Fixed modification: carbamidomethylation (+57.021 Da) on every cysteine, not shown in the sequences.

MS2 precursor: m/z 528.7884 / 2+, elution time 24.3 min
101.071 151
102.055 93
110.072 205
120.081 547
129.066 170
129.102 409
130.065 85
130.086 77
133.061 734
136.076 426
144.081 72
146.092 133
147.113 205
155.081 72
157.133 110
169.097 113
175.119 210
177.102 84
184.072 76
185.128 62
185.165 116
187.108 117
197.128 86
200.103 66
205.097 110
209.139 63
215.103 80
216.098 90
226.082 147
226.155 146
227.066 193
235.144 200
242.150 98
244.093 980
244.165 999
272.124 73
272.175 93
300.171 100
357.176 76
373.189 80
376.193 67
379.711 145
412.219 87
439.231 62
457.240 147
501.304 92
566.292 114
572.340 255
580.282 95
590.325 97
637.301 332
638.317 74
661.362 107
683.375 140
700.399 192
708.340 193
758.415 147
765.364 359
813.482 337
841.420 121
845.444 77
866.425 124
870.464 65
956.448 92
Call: DQLQASGIPK (prob. 0.99)
Elemental formula: C45H77N13O16 | Theoretical neutral mass: 1055.5611 Da | Mass error: +1.1 ppm | Explained intensity: 40% | Backbone bonds with an ion: 6 of 9 | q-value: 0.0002 | Protein's organism: Mycobacterium tuberculosis | Observed mass: 1055.562 Da | Order not shown by the fragments: D1-Q2, S6-I8
Assigned peaks: imm Q 101.071 | y1-H2O 129.102 | y1-NH3 130.086 | y1 147.113 | a2 216.098 | b2-H2O 226.082 | y2-H2O 226.155 | b2-NH3 227.066 | y5-H2O^2 242.150 | b2 244.093 | y2 244.165 | b3 357.176 | y5 501.304 | y6 572.340 | y7-NH3 683.375 | y7 700.399 | y8 813.482
Another precursor seems to contribute: VDGFAGAQYK, charge 2, m/z 528.26; its peaks: b2 215.103 | b3 272.124 | y5 566.292 | y8 841.420 | y9 956.448

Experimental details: Species listed for the study: Homo sapiens and Mycobacterium tuberculosis H37Rv. Sample details: material: exhaled breath condensate; extract: total protein, trypsin digest. Proteolytic enzyme: trypsin. Recorded on Q Exactive HF-X.